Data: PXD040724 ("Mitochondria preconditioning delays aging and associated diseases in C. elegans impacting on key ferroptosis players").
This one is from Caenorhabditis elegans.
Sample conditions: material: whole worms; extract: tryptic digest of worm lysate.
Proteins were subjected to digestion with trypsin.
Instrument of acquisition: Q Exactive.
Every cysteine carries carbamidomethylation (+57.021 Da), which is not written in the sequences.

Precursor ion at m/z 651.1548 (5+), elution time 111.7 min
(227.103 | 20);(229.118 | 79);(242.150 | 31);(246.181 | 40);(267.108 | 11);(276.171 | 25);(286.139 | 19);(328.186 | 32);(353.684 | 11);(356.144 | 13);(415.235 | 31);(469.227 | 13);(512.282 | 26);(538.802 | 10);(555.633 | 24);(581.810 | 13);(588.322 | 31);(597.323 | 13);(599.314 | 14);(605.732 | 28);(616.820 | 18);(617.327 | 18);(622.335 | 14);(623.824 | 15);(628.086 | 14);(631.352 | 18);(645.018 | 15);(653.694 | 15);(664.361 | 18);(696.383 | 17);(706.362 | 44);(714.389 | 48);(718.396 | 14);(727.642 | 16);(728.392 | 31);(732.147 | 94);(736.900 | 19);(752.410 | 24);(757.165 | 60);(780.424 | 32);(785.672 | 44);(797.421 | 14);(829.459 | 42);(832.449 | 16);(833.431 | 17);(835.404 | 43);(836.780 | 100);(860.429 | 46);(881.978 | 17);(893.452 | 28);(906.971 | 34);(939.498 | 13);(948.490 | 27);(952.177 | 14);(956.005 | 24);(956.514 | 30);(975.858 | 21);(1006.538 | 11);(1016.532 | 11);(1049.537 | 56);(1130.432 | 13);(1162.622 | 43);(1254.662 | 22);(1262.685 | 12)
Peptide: LDVAAFKPEELKVNLEGHVLTIEGHHEVK
P(correct): 90%
Modified residues: none
Calculated mass: 3250.7350 Da
Error: +0.8 ppm
Protein match: Stress-induced protein 1 (sip-1, Q20363)
Taxon: Caenorhabditis elegans
Order taken from the database: L1-D2, A4-F6, K7-K12, V13-E16, G17-H18, G24-H25, H26-E27, V28-K29
Ion assignments: 246.181 y2 | 512.282 y4 | 706.362 y6 | 353.684 y6^2 | 835.404 y7 | 948.490 y8 | 1049.537 y9 | 1162.622 y10 | 581.810 y10^2 | 631.352 y11^2 | 728.392 y13^2 | 956.005 y17^2 | 229.118 b2 | 328.186 b3 | 617.327 b6 | 664.361 b18^3 | 599.314 b6-18 | 242.150 internal VAA | 286.139 internal DVA | 356.144 internal PEE | 469.227 internal PEEL | 597.323 internal PEELK | 956.514 y17^2 isotope